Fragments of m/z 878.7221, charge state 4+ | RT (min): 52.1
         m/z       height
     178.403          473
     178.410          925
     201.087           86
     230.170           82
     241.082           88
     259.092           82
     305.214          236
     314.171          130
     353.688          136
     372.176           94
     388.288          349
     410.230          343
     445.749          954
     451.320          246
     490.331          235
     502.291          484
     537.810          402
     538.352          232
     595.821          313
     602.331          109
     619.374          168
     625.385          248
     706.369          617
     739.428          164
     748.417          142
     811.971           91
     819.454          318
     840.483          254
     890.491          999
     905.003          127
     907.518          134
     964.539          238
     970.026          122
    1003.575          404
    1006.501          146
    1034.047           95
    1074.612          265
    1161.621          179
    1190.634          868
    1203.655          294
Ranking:
1. (tmtpro)-ASNELALAELEEEEGK(tmtpro)PEGPANSSK(tmtpro): almost certain
Calculated monoisotopic mass: 3510.8511 Da
Share of listed intensity explained: 70%
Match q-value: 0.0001
Source protein: Ras-related protein Rab-15 (RAB15, P59190)
Position in protein: 184-208
Residues the ladder does not order: A1-E4, L10-E11, P17-E18, P20-A21
Assigned peaks: 890.491 b6, 445.749 y6-NH3^2+, 1190.634 y9, 706.369 b4, 1003.575 b7, 819.454 b5, 595.821 y9^2+, 1203.655 b9, 1074.612 b8, 840.483 y11^2+, 625.385 y3, 451.320 y1, 964.539 y7, 305.214 tag ion, 490.331 internal GK(tmtpro), 538.352 y2, 1161.621 b16^2+, 619.374 internal EGK(tmtpro), 739.428 y4, 748.417 internal EEGK(tmtpro), 907.518 y6, 314.171 internal ELA, 905.003 y12^2+, 1034.047 y14^2+, 372.176 internal ELE, 811.971 y10^2+, 241.082 internal EE-H2O, 201.087 internal AE, 259.092 internal EE

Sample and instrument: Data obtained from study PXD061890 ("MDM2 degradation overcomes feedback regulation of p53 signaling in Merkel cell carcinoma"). Sample origin: Homo sapiens. For digestion, trypsin was used. Instrument: Orbitrap Fusion Lumos (fragmentation by HCD).